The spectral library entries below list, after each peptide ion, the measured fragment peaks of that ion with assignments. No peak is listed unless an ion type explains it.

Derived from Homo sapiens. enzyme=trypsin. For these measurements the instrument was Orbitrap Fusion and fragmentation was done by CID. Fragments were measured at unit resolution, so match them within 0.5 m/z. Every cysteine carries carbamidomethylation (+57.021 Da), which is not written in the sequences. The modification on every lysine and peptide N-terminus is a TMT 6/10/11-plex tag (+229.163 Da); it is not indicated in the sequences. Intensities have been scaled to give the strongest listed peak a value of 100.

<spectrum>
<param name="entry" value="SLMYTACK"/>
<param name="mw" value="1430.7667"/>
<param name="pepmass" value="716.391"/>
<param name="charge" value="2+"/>
<Mz>317.20 376.23 430.23 536.30 561.36 607.29 707.43 708.34 724.37 825.35 826.41 871.35 872.47 1002.43 1115.52</Mz>
<relInt>23.4 29.6 43.4 27.9 51.5 41.8 100.0 79.3 36.9 37.8 24.3 66.4 26.6 66.1 37.2</relInt>
<ann>"b1" "y1" "b2" "y2" "b3" "y3" "p-18^2" "y4" "b4" "b5" "b5 13C" "y5" "y5 13C" "y6" "y7"</ann>
</spectrum>
How sure: 0.99